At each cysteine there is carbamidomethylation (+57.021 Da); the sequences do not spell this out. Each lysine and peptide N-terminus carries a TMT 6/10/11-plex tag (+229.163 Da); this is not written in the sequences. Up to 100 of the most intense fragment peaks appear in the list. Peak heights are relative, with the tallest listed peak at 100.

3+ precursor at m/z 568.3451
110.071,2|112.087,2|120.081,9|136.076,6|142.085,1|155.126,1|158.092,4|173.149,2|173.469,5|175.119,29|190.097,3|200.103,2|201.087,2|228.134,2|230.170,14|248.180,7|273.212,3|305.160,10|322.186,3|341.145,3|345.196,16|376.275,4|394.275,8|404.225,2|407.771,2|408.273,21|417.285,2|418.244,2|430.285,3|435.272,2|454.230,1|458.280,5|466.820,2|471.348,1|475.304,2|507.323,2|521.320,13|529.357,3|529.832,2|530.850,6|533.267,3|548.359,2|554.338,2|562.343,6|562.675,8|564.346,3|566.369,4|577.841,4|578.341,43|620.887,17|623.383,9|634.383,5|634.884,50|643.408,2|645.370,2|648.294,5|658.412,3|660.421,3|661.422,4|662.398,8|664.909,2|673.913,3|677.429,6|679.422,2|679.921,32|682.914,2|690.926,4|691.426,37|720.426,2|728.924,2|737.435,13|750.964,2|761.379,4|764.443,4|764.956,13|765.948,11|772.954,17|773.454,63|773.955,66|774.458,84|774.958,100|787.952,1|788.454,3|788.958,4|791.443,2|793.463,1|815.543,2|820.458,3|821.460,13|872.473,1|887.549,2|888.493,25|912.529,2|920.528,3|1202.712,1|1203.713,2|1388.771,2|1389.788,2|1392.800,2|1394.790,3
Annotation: 175.119 [y1]; 322.186 [y2]; 435.272 [y3]; 548.359 [y4]; 662.398 [y5]; 791.443 [y6]; 888.493 [y7]; 623.383 [y8^2+]; 679.921 [y9^2+]; 345.196 [b1]; 458.280 [b2]; 815.543 [b3]; 408.273 [b3^2+]; 521.320 [b5^2+]; 578.341 [b6^2+]; 634.884 [b7^2+]; 691.426 [b8^2+]; 764.956 [b9^2+]; 158.092 [y1-NH3]; 305.160 [y2-NH3]; 418.244 [y3-NH3]; 645.370 [y5-NH3]; 682.914 [b8-NH3^2+]; 430.285 [a2]; 562.343 [prec-H2O^3+]; 562.675 [prec-NH3^3+]; 341.145 [int. PEN]; 454.230 [int. PENL]; 112.087 [R-NH3 immonium]; 120.081 [F immonium]; 230.170 [cleaved tag]
Peptide matches:
- DLKPENLLFR	almost certain
Modified residues: only the fixed ones | Molecular formula: C73[13C]8H133N17[15N]2O20 | Monoisotopic mass: 1702.0183 Da | Precursor error: -2.9 ppm | Bond coverage: 9 of 9 | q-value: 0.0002 | Protein match: Calcium/calmodulin dependent protein kinase-like protein (CTHT_0016150, G0S266) | Position in protein: 143-152 | Precursor neutral mass: 1702.013 Da | Order not fixed by the main ion series: none
Probable second peptide in the scan: KVFVQANTYLDEATGR, charge 4, m/z 568.32; its peaks: 404.225 [y4]; 533.267 [y5]; 648.294 [y6]; 761.379 [y7]

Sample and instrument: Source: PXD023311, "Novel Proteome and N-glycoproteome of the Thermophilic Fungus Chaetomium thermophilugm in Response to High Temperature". The specimen is from Thermochaetoides thermophila. The digesting enzyme was trypsin. The instrument in this experiment was Q Exactive Plus; ions were fragmented by HCD.